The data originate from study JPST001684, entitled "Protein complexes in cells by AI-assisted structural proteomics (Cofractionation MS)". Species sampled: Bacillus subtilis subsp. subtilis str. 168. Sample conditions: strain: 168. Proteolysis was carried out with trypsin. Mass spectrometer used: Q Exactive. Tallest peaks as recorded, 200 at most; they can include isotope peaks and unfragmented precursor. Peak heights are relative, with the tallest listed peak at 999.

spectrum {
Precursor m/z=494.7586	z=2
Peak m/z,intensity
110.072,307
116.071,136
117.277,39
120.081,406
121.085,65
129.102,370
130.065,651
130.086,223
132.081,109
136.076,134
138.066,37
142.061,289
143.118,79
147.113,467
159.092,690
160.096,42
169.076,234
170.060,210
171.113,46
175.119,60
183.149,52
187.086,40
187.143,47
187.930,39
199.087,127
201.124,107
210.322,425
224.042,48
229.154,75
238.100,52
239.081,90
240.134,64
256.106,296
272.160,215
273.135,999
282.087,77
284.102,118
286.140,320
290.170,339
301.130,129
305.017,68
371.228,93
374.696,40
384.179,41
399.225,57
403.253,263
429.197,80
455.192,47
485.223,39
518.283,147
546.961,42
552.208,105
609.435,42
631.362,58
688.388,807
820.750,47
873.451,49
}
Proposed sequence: NWGLDIE(+14.02)K, fairly confident
Modifications: methylation on E7
Share of listed intensity explained: 52%
Bonds covered: 6 of 7
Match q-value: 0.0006
Neutral mass: 987.503 Da
Matched peaks: 273.14 a2, 688.39 y6, 159.09 imm. W, 147.11 y1, 129.10 y1-18, 290.17 y2, 286.14 internal GLD, 403.25 y3, 130.09 y1-17, 272.16 y2-18, 518.28 y4, 301.13 b2, 284.10 b2-17, 143.12 internal GL-28, 631.36 y5, 399.23 internal GLDI, 171.11 internal GL, 160.10 imm. W isotope